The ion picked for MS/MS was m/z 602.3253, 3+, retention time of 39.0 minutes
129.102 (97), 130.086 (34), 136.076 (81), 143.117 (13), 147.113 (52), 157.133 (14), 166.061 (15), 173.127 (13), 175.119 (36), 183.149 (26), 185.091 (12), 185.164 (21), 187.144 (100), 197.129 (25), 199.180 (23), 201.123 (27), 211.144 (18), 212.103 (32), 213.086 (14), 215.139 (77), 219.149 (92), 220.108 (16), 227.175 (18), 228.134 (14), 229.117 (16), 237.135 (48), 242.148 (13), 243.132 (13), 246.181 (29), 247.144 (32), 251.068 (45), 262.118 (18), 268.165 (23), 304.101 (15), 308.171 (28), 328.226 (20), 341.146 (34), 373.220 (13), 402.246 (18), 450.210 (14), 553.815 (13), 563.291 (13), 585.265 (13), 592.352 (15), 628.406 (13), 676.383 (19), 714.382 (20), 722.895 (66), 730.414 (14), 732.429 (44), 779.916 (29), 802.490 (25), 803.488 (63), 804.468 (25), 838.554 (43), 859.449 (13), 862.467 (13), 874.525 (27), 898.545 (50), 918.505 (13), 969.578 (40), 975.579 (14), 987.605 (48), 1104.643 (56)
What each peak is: 147.113 is y1, 246.181 is y2, 732.429 is y6, 1104.643 is y9, 722.895 is y12++, 779.916 is y13++, 247.144 is b2, 129.102 is y1-H2O, 130.086 is y1-NH3, 714.382 is y12-NH3++, 219.149 is a2, 341.146 is internal-PNE, 373.220 is internal-PFK, 585.265 is internal-PNEPF
Proposed peptide: VFNPNEPFKPLFEVK - 0.90
Elemental formula: C88H129N19O22 | Monoisotopic mass: 1803.9560 Da | Precursor error: -1.0 ppm | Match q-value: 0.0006 | Neutral mass: 1803.954 Da | Stretches of unproven order: V1-F2, P4-E6, P7-K9, P10-E13

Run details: Derived from Pocillopora acuta. Recorded for this sample: material: whole larvae (pool of 10); time: planula larva. Peptides were generated by digestion with trypsin. Which instrument and fragmentation? Q Exactive HF and HCD.